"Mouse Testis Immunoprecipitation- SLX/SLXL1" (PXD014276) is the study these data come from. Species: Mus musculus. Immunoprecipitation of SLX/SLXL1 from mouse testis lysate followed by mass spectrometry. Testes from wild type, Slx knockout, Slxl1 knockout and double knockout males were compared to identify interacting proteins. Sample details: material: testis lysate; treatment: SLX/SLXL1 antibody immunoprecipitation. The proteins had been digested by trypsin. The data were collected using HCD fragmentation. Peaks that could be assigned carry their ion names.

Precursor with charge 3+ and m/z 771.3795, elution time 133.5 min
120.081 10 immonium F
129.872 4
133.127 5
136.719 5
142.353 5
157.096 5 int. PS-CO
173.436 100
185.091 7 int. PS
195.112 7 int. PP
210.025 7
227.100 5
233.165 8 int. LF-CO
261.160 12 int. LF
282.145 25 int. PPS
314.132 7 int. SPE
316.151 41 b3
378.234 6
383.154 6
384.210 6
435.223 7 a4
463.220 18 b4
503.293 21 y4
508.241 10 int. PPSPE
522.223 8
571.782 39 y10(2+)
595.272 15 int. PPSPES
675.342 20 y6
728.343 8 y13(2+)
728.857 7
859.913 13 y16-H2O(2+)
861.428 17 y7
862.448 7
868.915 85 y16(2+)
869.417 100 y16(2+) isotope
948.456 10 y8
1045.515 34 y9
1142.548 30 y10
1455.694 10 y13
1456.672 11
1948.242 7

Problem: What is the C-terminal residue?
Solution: The residue is arginine (R).

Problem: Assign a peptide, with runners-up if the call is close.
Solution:
1) SDLFLPPSPESPPSWGDNLTR, probability 0.99